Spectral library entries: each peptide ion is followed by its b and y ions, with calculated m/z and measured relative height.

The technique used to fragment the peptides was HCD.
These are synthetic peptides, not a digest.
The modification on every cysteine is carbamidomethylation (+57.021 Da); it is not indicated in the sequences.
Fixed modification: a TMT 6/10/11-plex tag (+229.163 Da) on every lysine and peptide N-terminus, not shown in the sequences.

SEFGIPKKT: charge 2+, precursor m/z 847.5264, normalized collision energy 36
<p m="317.202" h="9"/> (b1+)
<p m="446.245" h="24"/> (b2+)
<p m="466.321" h="11"/> (y4++)
<p m="477.323" h="7"/> (y2+)
<p m="522.863" h="2"/> (y5++)
<p m="551.373" h="2"/> (y6++)
<p m="593.313" h="13"/> (b3+)
<p m="609.368" h="4"/> (b7++)
<p m="624.908" h="5"/> (y7++)
<p m="650.335" h="46"/> (b4+)
<p m="689.429" h="2"/> (y8++)
<p m="763.419" h="39"/> (b5+)
<p m="787.997" h="16"/> (b8++)
<p m="834.581" h="4"/> (y3+)
<p m="931.634" h="100"/> (y4+)
<p m="1044.718" h="4"/> (y5+)
<p m="1101.740" h="12"/> (y6+)
<p m="1217.729" h="5"/> (b7+)
<p m="1248.808" h="11"/> (y7+)
<p m="1377.851" h="5"/> (y8+)

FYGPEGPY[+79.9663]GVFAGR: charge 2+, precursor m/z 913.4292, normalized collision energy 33
<p m="175.119" h="21"/> (y1+)
<p m="232.140" h="19"/> (y2+)
<p m="303.178" h="20"/> (y3+)
<p m="377.239" h="100"/> (b1+)
<p m="450.246" h="19"/> (y4+)
<p m="540.302" h="71"/> (b2+)
<p m="549.314" h="3"/> (y5+)
<p m="597.323" h="59"/> (b3+)
<p m="606.336" h="6"/> (y6+)
<p m="615.271" h="4"/> (y11++)
<p m="643.782" h="3"/> (y12++)
<p m="694.376" h="4"/> (b4+)
<p m="725.314" h="4"/> (y13++)
<p m="823.419" h="72"/> (b5+)
<p m="880.440" h="32"/> (b6+)
<p m="946.418" h="18"/> (y8+)
<p m="1003.440" h="83"/> (y9+)
<p m="1220.523" h="4"/> (b8+)
<p m="1229.535" h="26"/> (y11+)
<p m="1277.544" h="3"/> (b9+)
<p m="1286.557" h="35"/> (y12+)
<p m="1376.613" h="11"/> (b10+)
<p m="1449.620" h="31"/> (y13+)
<p m="1523.681" h="5"/> (b11+)
<p m="1651.740" h="9"/> (b13+)

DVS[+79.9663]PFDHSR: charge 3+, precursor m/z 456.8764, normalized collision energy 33
<p m="175.119" h="21"/> (y1+)
<p m="200.109" h="41"/> (y3++)
<p m="257.622" h="24"/> (y4++)
<p m="262.151" h="34"/> (y2+)
<p m="331.156" h="3"/> (y5++)
<p m="345.197" h="28"/> (b1+)
<p m="379.683" h="36"/> (y6++)
<p m="399.210" h="98"/> (y3+)
<p m="444.266" h="11"/> (b2+)
<p m="514.237" h="100"/> (y4+)
<p m="661.305" h="48"/> (y5+)
<p m="855.385" h="1"/> (b5+)

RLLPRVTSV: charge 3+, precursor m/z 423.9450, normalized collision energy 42
<p m="118.086" h="57"/> (y1+)
<p m="193.639" h="100"/> (b1++)
<p m="205.118" h="43"/> (y2+)
<p m="250.181" h="19"/> (b2++)
<p m="306.723" h="76"/> (b3++)
<p m="355.250" h="19"/> (b4++)
<p m="386.271" h="19"/> (b1+)
<p m="433.300" h="19"/> (b5++)
<p m="499.355" h="5"/> (b2+)
<p m="533.358" h="5"/> (b7++)
<p m="561.336" h="8"/> (y5+)
<p m="612.439" h="14"/> (b3+)
<p m="658.388" h="57"/> (y6+)
<p m="709.492" h="8"/> (b4+)
<p m="771.472" h="11"/> (y7+)
<p m="884.556" h="11"/> (y8+)

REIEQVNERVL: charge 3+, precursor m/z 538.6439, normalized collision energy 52
<p m="132.102" h="20"/> (y1+)
<p m="193.639" h="89"/> (b1++)
<p m="194.139" h="18"/> (y3++)
<p m="231.170" h="18"/> (y2+)
<p m="258.161" h="73"/> (b2++)
<p m="258.661" h="27"/> (y4++)
<p m="314.703" h="18"/> (b3++)
<p m="379.224" h="100"/> (b4++)
<p m="386.271" h="27"/> (b1+)
<p m="387.271" h="45"/> (y3+)
<p m="443.253" h="95"/> (b5++)
<p m="492.787" h="18"/> (b6++)
<p m="515.314" h="27"/> (b2+)
<p m="516.314" h="32"/> (y4+)
<p m="549.809" h="14"/> (b7++)
<p m="550.309" h="27"/> (y9++)
<p m="614.330" h="11"/> (b8++)
<p m="614.830" h="11"/> (y10++)
<p m="628.398" h="7"/> (b3+)
<p m="630.357" h="34"/> (y5+)
<p m="757.441" h="36"/> (b4+)
<p m="857.484" h="16"/> (y7+)
<p m="885.499" h="18"/> (b5+)
<p m="986.527" h="5"/> (y8+)
<p m="1099.611" h="5"/> (y9+)

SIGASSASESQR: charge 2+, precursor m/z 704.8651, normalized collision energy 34
<p m="175.119" h="73"/> (y1+)
<p m="303.178" h="9"/> (y2+)
<p m="317.202" h="100"/> (b1+)
<p m="390.210" h="81"/> (y3+)
<p m="430.286" h="59"/> (b2+)
<p m="487.308" h="24"/> (b3+)
<p m="519.252" h="5"/> (y4+)
<p m="558.345" h="36"/> (b4+)
<p m="606.284" h="10"/> (y5+)
<p m="645.377" h="27"/> (b5+)
<p m="677.321" h="14"/> (y6+)
<p m="732.409" h="24"/> (b6+)
<p m="764.353" h="12"/> (y7+)
<p m="803.446" h="28"/> (b7+)
<p m="851.385" h="19"/> (y8+)
<p m="890.478" h="19"/> (b8+)
<p m="922.422" h="15"/> (y9+)
<p m="979.444" h="58"/> (y10+)
<p m="1019.521" h="38"/> (b9+)
<p m="1092.528" h="30"/> (y11+)
<p m="1106.553" h="13"/> (b10+)
<p m="1234.611" h="16"/> (b11+)

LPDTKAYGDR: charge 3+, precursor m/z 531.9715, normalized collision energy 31
<p m="175.119" h="37"/> (y1+)
<p m="343.254" h="32"/> (b1+)
<p m="469.766" h="1"/> (y6++)
<p m="507.323" h="12"/> (b5++)
<p m="510.231" h="2"/> (y4+)
<p m="520.290" h="97"/> (y7++)
<p m="542.842" h="20"/> (b6++)
<p m="555.334" h="40"/> (b3+)
<p m="577.804" h="3"/> (y8++)
<p m="581.268" h="3"/> (y5+)
<p m="624.374" h="15"/> (b7++)
<p m="626.330" h="100"/> (y9++)
<p m="652.884" h="5"/> (b8++)
<p m="710.398" h="82"/> (b9++)
<p m="1251.653" h="2"/> (y9+)

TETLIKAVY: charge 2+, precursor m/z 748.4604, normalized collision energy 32
<p m="331.218" h="13"/> (b1+)
<p m="460.260" h="19"/> (b2+)
<p m="561.308" h="16"/> (b3+)
<p m="572.871" h="58"/> (b6++)
<p m="608.389" h="92"/> (b7++)
<p m="657.924" h="100"/> (b8++)
<p m="674.392" h="38"/> (b4+)
<p m="709.445" h="27"/> (y4+)
<p m="787.476" h="39"/> (b5+)
<p m="822.529" h="17"/> (y5+)
<p m="935.613" h="11"/> (y6+)
<p m="1036.660" h="17"/> (y7+)
<p m="1165.703" h="15"/> (y8+)